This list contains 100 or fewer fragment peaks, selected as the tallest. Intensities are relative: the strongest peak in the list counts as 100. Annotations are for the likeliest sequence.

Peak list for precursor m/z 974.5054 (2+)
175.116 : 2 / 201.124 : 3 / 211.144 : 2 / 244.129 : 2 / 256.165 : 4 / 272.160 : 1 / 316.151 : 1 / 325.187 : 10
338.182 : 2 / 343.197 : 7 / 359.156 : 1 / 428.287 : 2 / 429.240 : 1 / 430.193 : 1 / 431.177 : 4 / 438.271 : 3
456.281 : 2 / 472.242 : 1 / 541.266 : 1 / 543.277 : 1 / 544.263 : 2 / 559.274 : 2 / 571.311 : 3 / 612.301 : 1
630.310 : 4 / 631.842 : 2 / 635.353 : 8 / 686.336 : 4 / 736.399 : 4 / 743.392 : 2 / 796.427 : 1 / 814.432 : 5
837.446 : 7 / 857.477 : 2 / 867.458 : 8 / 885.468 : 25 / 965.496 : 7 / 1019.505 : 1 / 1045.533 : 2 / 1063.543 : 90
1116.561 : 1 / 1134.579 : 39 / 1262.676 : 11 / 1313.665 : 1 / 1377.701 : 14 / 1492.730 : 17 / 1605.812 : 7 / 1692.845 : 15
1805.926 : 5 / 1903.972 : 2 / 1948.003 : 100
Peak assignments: 175.116 y1 | 338.182 y2 | 635.353 y5 | 736.399 y6 | 837.446 y7 | 1063.543 y9 | 1134.579 y10 | 1262.676 y11 | 631.842 y11++ | 1377.701 y12 | 1492.730 y13 | 1605.812 y14 | 1692.845 y15 | 1805.926 y16 | 256.165 b3 | 343.197 b4 | 456.281 b5 | 571.311 b6 | 686.336 b7 | 814.432 b8 | 885.468 b9 | 1313.665 b13 | 1045.533 y9-H2O | 1116.561 y10-H2O | 559.274 y10-NH3++ | 325.187 b4-H2O | 438.271 b5-H2O | 796.427 b8-H2O | 867.458 b9-H2O | 428.287 a5 | 857.477 a9 | 965.496 precursor-H2O++ | 1948.003 precursor | 201.124 IS internal | 244.129 DK internal | 272.160 AIS internal | 316.151 SLD internal | 359.156 DDK internal | 430.193 DDKA internal | 431.177 SLDD internal | 472.242 LDDK internal
Sequences that fit:
1) AAISLDDKAPETTPTVYR 0.99
Mods: none
Precursor mass error: +0.7 ppm
Share of listed intensity explained: 96%
Bond coverage: 13 of 17
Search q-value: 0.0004
Organism: Enterobacter cloacae
Stretches of unproven order: P10-E11, P14-V16

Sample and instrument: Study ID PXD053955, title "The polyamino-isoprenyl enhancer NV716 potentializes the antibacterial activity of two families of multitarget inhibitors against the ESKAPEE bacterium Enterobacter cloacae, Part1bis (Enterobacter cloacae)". The specimen is from Enterobacter cloacae. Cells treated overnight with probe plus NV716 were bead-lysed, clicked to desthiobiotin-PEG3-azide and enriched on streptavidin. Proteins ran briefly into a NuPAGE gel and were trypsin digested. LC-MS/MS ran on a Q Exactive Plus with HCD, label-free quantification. The sample: strain: ATCC 23355; material: cell lysate; extract: streptavidin enrichment of click-labelled proteins. The enzyme used for digestion was trypsin. Run on Q Exactive Plus. Where isotope peaks gave a fragment's charge, it was converted to its singly charged m/z.